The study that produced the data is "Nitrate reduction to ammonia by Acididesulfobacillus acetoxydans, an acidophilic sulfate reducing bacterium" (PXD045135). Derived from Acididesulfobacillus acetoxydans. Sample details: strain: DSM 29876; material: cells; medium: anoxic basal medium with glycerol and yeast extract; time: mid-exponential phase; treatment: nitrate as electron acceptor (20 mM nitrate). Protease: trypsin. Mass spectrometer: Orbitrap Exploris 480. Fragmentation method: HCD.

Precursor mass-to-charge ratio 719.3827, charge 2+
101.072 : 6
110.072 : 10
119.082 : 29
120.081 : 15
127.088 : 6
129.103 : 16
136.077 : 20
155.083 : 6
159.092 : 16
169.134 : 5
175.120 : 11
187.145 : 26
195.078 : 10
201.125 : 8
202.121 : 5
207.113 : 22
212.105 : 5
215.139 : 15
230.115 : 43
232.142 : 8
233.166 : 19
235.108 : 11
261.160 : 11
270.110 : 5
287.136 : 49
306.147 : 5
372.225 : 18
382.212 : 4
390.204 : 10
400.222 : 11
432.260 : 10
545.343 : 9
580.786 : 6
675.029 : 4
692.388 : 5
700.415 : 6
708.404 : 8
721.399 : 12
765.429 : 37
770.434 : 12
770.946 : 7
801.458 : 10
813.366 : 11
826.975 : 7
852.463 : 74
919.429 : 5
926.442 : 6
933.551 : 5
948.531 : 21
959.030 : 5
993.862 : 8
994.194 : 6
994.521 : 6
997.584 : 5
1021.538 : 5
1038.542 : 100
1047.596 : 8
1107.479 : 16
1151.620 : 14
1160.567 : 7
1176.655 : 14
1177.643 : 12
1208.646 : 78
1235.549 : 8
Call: TQGLWSGYLSLGR [confident]
Modifications: none
Elemental formula: C65H100N18O19
Precursor mass error: +6.7 ppm
Backbone bonds with an ion: 10 of 12
From protein: Homeodomain-like (DEACI_4029, A0A8S0XD72)
Position in protein: 113-125
Species: Acididesulfobacillus acetoxydans
Neutral mass: 1436.751 Da
Ions assigned:
101.072 : 6 [Imm-Q]
110.072 : 10 [?]
119.082 : 29 [?]
120.081 : 15 [?]
127.088 : 6 [?]
129.103 : 16 [?]
136.077 : 20 [Imm-Y]
155.083 : 6 [?]
159.092 : 16 [Imm-W]
169.134 : 5 [?]
175.120 : 11 [y1]
187.145 : 26 [?]
195.078 : 10 [?]
201.125 : 8 [int LS]
202.121 : 5 [a2]
207.113 : 22 [?]
212.105 : 5 [b2-18]
215.139 : 15 [?]
230.115 : 43 [b2]
232.142 : 8 [y2]
233.166 : 19 [?]
235.108 : 11 [?]
261.160 : 11 [?]
270.110 : 5 [b3-17]
287.136 : 49 [b3]
306.147 : 5 [?]
372.225 : 18 [a4]
382.212 : 4 [b4-18]
390.204 : 10 [?]
400.222 : 11 [b4]
432.260 : 10 [y4]
545.343 : 9 [y5]
580.786 : 6 [?]
675.029 : 4 [?]
692.388 : 5 [?]
700.415 : 6 [?]
708.404 : 8 [y6]
721.399 : 12 [?]
765.429 : 37 [y7]
770.434 : 12 [?]
770.946 : 7 [?]
801.458 : 10 [?]
813.366 : 11 [?]
826.975 : 7 [?]
852.463 : 74 [y8]
919.429 : 5 [?]
926.442 : 6 [?]
933.551 : 5 [?]
948.531 : 21 [?]
959.030 : 5 [?]
993.862 : 8 [?]
994.194 : 6 [?]
994.521 : 6 [?]
997.584 : 5 [?]
1021.538 : 5 [?]
1038.542 : 100 [y9]
1047.596 : 8 [?]
1107.479 : 16 [?]
1151.620 : 14 [y10]
1160.567 : 7 [?]
1176.655 : 14 [?]
1177.643 : 12 [?]
1208.646 : 78 [y11]
1235.549 : 8 [?]
Looks chimeric with: FIEVFTANQVLR (2+, m/z 718.91): 261.160 -> b2, 390.204 -> b3, 700.415 -> y6, 801.458 -> y7, 948.531 -> y8, 1047.596 -> y9